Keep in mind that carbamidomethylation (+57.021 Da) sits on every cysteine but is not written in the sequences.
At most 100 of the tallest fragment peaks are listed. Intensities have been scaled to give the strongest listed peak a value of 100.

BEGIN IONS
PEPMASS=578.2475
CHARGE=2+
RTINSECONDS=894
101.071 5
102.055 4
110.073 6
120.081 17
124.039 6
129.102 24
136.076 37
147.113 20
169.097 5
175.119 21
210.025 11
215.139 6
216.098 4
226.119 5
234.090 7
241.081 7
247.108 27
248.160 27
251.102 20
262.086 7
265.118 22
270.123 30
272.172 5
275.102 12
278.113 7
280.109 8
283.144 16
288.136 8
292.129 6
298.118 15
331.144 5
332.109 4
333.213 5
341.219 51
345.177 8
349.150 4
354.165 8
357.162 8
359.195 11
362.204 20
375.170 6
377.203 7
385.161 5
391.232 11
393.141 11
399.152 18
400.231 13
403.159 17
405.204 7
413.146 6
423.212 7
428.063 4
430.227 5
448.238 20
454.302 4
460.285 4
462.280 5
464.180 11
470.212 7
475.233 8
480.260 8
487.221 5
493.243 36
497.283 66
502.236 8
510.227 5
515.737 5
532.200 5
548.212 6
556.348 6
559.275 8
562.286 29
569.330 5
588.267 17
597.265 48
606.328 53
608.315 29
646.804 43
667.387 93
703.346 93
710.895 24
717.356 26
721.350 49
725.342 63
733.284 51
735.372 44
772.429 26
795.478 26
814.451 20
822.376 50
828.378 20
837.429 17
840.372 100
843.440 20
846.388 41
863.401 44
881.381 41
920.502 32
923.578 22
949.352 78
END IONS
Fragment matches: 102.055 is a(1), 129.102 is y(1)-18, 136.076 is immonium Y, 147.113 is y(1), 248.160 is y(2), 288.136 is a(2), 298.118 is b(2)-18, 349.150 is int. YNA, 359.195 is y(3)-18, 377.203 is y(3), 393.141 is int. DYN, 403.159 is a(3), 413.146 is b(3)-18, 430.227 is y(4)-18, 448.238 is y(4), 464.180 is int. DYNA, 562.286 is y(5), 725.342 is y(6), 840.372 is y(7)
Proposed peptides:
1. EWDYNAETK: 0.99
Modified residues: none
Mass error: -6.5 ppm
Explained intensity: 20%
Backbone bonds with an ion: 7 of 8
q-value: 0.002
Protein match: CSN8/PSMD8/EIF3K domain-containing protein (PPAR00522_LOCUS17846, A0A6U0XYY1)
Observed mass: 1154.480 Da

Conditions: Organism(s): Polytomella sp. SAG 198.80. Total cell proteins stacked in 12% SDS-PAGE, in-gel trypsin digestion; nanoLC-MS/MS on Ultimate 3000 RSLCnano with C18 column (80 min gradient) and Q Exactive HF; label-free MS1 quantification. Conditions of this sample: strain: SAG 198.80; material: cells; medium: HAP medium with acetate (1 gC/L); time: exponential growth phase. Protease used: trypsin. MS instrument: Q Exactive HF.